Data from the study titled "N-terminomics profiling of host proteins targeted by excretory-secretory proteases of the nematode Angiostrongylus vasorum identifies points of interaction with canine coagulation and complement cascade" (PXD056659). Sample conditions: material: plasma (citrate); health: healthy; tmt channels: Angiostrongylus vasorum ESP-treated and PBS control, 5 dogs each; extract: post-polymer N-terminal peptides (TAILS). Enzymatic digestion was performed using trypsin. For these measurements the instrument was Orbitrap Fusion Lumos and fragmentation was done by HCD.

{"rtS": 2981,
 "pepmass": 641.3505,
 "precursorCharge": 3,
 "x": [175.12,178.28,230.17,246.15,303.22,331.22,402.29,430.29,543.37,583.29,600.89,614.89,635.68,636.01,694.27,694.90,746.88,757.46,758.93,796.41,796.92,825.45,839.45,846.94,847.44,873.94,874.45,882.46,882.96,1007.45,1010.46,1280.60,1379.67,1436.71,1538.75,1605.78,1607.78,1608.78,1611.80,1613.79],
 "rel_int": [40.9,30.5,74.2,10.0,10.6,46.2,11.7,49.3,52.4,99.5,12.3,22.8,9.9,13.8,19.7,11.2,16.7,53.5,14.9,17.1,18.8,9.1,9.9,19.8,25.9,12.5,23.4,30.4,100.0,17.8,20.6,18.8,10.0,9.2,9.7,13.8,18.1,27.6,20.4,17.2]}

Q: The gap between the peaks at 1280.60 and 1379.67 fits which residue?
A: gap=99.07; residue=valine (V); residue mass=99.07

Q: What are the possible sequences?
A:
1. (+229.16)-TVLVDNK(+229.16)C(+57.02)QC(+57.02)AR - confident

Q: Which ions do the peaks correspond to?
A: 175.12 (y1), 230.17 (intact tag), 246.15 (y2), 303.22 (a1), 331.22 (b1), 402.29 (a2), 430.29 (b2), 543.37 (b3), 583.29 (y7++), 614.89 (b7++), 635.68 (p-NH3+++), 636.01 (p-NH3+++ iso1), 694.27 (y5), 694.90 (b8++), 746.88 (y10++), 757.46 (b5), 758.93 (b9++), 796.41 (y11++), 796.92 (y11++ iso1), 1280.60 (y8), 1379.67 (y9)

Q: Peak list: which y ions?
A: y1, y2, y5, y7, y8, y9, y10 and y11.

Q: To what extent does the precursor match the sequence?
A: The theoretical m/z is 641.3499, which gives an error of +0.9 ppm.